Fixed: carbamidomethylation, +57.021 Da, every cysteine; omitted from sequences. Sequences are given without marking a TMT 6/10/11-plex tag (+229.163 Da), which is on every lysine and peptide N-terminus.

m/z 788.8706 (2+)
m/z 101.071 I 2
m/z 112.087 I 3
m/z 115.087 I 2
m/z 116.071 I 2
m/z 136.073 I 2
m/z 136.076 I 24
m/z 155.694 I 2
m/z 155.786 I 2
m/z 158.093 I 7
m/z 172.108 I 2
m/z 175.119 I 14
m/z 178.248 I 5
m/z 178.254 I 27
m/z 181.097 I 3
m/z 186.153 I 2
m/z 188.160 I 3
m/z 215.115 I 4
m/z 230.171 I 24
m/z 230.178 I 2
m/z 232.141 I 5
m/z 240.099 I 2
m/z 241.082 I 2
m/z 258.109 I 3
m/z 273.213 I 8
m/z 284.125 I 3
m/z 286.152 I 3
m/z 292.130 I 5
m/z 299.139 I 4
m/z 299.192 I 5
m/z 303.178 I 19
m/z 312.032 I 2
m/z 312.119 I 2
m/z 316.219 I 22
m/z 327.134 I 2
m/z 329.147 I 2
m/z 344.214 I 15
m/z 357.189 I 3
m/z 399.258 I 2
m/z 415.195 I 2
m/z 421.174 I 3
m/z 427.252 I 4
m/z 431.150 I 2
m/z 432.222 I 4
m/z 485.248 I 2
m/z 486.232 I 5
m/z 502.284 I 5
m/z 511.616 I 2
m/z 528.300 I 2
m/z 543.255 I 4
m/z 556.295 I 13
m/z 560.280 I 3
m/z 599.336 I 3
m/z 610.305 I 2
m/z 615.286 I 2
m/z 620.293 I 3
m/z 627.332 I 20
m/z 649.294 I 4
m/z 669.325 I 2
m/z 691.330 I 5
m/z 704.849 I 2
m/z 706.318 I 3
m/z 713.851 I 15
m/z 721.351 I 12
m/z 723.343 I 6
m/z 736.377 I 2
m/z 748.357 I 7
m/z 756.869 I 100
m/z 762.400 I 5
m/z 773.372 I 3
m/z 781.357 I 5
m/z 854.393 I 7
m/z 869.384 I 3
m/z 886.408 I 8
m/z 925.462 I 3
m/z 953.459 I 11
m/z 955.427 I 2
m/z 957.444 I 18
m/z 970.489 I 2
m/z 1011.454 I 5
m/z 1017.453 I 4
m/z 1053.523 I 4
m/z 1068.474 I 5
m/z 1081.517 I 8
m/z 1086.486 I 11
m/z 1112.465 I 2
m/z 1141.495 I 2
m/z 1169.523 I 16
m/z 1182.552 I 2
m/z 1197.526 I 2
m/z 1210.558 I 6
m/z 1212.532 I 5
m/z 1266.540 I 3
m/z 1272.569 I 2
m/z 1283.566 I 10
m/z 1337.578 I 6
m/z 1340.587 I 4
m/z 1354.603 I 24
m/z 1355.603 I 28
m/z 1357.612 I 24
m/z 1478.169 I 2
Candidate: NM[+15.9949]EAYYQEAGR
Estimated confidence: very high
Close rivals: none
PTMs: oxidation on M2
Chemical formula: C64[13C]4H102N17[15N]O23S
Theoretical neutral mass: 1575.7190 Da
Precursor error: +4.8 ppm
Explained intensity: 58%
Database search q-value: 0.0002
Measured neutral mass: 1575.727 Da
Order not fixed by the main ion series: none
Peak annotations:
y1: 175.12
y2: 232.14
y3: 303.18
y4: 432.22
y5: 560.28
y6: 723.34
y7: 886.41
y8: 957.44
y9: 1086.49
b1: 344.21
b3: 620.29
b4: 691.33
b5: 854.39
b6: 1017.45
y1-NH3: 158.09
y2-NH3: 215.12
y3-NH3: 286.15
y4-NH3: 415.20
y5-NH3: 543.26
y6-NH3: 706.32
y7-NH3: 869.38
y9-H2O: 1068.47
y10-CH4SO: 1169.52
b2-CH4SO: 427.25
b3-CH4SO: 556.30
b4-CH4SO: 627.33
b6-CH4SO: 953.46
b7-CH4SO: 1081.52
b8-CH4SO: 1210.56
a1: 316.22
prec-CH4SO²⁺: 756.87
int. EAG-H2O: 240.10
int. EAG: 258.11
int. QEA: 329.15
int. YQE: 421.17
immonium Q: 101.07
immonium R-NH3: 112.09
immonium Y: 136.08
cleaved tag: 230.17

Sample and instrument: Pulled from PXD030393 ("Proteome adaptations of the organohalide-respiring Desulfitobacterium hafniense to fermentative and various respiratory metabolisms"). The origin of the sample is Desulfitobacterium hafniense DCB-2. Conditions of this sample: strain: DCB-2; material: cells; extract: OFF-Gel peptide fraction; fraction: 02. Protein cleavage by trypsin. Which instrument and fragmentation? Orbitrap Fusion Lumos and HCD.